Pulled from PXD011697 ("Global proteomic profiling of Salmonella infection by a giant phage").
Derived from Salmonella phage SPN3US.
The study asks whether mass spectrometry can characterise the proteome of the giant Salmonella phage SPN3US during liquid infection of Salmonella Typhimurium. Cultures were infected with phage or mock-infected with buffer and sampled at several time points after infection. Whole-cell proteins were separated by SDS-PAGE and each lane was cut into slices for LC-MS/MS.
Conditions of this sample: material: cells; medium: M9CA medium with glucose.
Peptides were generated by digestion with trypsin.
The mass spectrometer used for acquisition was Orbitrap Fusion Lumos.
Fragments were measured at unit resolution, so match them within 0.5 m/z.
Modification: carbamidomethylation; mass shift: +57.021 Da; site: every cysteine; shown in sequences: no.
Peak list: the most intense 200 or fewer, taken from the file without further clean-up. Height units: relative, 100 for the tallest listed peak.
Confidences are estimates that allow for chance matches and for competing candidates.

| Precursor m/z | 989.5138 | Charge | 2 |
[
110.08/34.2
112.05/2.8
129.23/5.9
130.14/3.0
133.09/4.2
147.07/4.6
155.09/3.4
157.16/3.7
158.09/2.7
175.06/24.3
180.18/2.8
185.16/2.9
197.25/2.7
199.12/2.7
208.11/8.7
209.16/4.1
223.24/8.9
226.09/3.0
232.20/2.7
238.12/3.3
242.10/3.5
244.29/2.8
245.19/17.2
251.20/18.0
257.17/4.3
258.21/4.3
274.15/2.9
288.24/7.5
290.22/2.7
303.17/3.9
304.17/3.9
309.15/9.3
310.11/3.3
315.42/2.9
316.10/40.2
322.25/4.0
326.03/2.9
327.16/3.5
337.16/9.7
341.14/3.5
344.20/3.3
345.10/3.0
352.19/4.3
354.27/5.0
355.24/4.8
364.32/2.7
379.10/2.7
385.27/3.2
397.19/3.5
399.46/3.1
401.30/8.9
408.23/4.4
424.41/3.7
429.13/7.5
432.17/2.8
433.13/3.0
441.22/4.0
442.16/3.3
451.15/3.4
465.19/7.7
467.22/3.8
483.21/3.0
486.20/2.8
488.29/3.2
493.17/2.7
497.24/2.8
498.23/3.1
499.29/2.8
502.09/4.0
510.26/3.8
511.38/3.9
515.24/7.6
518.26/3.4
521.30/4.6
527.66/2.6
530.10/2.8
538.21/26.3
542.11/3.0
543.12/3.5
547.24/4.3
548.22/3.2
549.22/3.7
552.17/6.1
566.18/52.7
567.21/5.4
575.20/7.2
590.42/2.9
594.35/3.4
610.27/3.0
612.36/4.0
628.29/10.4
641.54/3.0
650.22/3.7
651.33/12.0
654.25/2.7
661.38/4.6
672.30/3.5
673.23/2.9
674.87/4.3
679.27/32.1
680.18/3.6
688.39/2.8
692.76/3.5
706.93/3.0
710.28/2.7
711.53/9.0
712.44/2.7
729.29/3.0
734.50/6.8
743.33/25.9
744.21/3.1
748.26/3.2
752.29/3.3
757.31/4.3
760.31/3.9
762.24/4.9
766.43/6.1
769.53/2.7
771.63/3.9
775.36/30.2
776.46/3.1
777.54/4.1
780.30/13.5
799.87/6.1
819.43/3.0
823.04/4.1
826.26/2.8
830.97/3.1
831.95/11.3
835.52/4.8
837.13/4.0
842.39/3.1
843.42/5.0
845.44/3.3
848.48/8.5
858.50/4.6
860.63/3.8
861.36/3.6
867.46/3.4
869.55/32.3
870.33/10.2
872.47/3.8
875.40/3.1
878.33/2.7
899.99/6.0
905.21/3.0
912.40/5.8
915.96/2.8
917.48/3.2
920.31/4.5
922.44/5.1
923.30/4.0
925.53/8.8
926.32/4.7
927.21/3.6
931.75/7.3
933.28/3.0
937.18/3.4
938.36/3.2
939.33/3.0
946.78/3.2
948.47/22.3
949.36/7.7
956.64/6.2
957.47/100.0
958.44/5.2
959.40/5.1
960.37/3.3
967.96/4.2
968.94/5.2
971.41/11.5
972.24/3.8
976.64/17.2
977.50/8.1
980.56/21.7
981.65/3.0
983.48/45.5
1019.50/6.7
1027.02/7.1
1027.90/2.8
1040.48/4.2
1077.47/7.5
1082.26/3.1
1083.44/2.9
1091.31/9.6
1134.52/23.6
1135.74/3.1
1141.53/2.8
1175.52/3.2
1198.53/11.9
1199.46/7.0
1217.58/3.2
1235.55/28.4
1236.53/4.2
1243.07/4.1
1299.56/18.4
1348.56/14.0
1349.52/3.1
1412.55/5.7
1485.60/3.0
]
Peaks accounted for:
  566.18 b5
  316.10 b3
  110.08 imm(H)
  679.27 b6
  775.36 y6
  538.21 a5
  175.06 y1
  980.56 p-H2O²⁺
  1299.56 y11
  245.19 b2
  780.30 b7
  651.33 a6
  1198.53 y10
  831.95 y14²⁺
  628.29 y5
  401.30 y3
  515.24 y4
  429.13 b4
  1199.46 y10+i
  912.40 y7
  567.21 b5+i
  1040.48 y8
  680.18 b6+i
  752.29 a7
  498.23 y4-NH3
  776.46 y6+i
  1141.53 y9
  497.24 y4-H2O
Best match: DEALHLTGTQHM[Oxidation]LNLLR
Confidence: 0.99
Monoisotopic mass: 1977.0102 Da
Bond coverage: 14 of 16
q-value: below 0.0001
Precursor neutral mass: 1977.013 Da
Residues whose order the peaks leave open: D1-E2